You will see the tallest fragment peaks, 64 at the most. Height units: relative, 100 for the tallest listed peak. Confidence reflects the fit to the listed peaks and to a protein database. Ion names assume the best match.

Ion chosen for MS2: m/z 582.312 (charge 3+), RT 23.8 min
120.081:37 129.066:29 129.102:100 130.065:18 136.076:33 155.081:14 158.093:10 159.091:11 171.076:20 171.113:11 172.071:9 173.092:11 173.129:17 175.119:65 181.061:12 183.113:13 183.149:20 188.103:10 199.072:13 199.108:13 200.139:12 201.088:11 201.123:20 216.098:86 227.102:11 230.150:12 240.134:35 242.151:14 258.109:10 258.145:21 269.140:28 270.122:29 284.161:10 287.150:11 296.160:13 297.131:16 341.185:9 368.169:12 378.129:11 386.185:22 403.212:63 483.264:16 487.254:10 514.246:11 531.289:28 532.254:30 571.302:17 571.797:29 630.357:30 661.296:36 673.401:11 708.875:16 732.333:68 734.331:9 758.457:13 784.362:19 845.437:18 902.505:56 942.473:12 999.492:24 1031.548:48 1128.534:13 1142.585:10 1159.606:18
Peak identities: y1 +R at 175.119, y4 +NLE at 531.289, y5 +V at 630.357, y6 +K at 758.457, y8 +GS at 902.505, y9 +E at 1031.548, y10 +Q at 1159.606, y13(2+) +GSL at 708.875, b2 +TN at 216.098, y1-NH3 at 158.093, y10-NH3 at 1142.585, y10-H2O(2+) at 571.302, y10-NH3(2+) at 571.797, b2-NH3 at 199.072, a2 at 188.103, internal LGS-H2O at 240.134, internal LGS at 258.145
Peptide: TNLGSLQEGSKVNLER (0.99)
PTMs: none | Formula: C72H125N23O27 | Calculated monoisotopic mass: 1743.9115 Da | Bonds covered: 9 of 15 | From protein: Riboflavin synthase (AA0117_g847, A0A177DUZ2) | Neutral mass: 1743.914 Da | Order not shown by the fragments: T1-N2, G4-L6, G9-S10, N13-E15

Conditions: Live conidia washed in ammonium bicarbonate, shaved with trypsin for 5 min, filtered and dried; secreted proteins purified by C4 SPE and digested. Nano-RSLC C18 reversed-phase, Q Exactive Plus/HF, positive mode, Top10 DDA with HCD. Conditions of this sample: organism: Alternaria alternata; material: resting conidia. The peptides come from proteins digested with trypsin.